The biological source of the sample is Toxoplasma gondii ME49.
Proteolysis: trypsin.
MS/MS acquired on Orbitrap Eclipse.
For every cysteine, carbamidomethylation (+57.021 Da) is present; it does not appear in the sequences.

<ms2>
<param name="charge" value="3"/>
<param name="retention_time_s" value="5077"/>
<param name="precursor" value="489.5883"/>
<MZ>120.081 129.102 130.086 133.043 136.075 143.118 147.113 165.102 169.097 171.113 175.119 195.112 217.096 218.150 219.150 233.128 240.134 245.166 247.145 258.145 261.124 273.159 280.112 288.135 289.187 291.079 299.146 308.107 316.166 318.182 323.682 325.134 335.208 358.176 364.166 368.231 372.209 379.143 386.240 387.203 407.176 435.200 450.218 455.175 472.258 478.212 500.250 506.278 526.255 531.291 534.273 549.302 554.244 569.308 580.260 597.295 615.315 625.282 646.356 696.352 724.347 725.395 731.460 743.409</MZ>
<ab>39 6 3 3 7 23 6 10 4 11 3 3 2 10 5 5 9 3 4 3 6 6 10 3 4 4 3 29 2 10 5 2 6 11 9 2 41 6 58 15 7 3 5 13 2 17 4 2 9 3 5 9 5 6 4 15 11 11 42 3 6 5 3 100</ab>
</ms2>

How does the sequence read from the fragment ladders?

A precursor at m/z 489.5883 with charge 3+ means a neutral mass of 1465.743 Da.

y series, reading in from the C-terminus, initial value water plus a proton (19.018):
y1 147.113: +128.095 = K
y2 218.150: +71.037 = A
y3 289.187: +71.037 = A
y4 386.240: +97.053 = P
y5 549.302: +163.062 = Y
y6 646.356: +97.054 = P
y7 743.409: +97.053 = P
The whole peptide (MH+) lies 723.34 above the last y ion, matching a stretch that the mass alone does not identify

b ladder, read from the N-terminal end, beginning with a proton (1.007):
b2 171.113: +170.106 = a gap, perhaps A + V, or G + L/I
b3 318.182: +147.069 = F
b4 478.212: +160.030 = C(+57.02)
b5 625.282: +147.070 = F
b6 724.347: +99.065 = V

These steps get as far as [170.106]FCFVPPYPAAK, leaving the gaps open.

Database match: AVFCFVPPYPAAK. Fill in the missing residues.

The gap of 170.106 is AV, calculated 170.106.
The peptide's calculated mass is 1465.743 Da.

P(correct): 0.99
Peak identities:
147.113: y1+
218.150: y2+
289.187: y3+
386.240: y4+
549.302: y5+
646.356: y6+
323.682: y6++
743.409: y7+
372.209: y7++
171.113: b2+
318.182: b3+
478.212: b4+
625.282: b5+
724.347: b6+
129.102: y1-H2O+
130.086: y1-NH3+
368.231: y4-H2O+
143.118: a2+
450.218: a4+
696.352: a6+
169.097: internal PA
195.112: internal PP
219.150: internal VF-CO
233.128: internal PY-CO
240.134: internal PAA
247.145: internal VF
261.124: internal PY
280.112: internal FC-CO
308.107: internal FC
358.176: internal PPY
407.176: internal VFC
455.175: internal FCF
500.250: internal PYPAA
554.244: internal VFCF
120.081: imm F
133.043: imm C(cam)
136.075: imm Y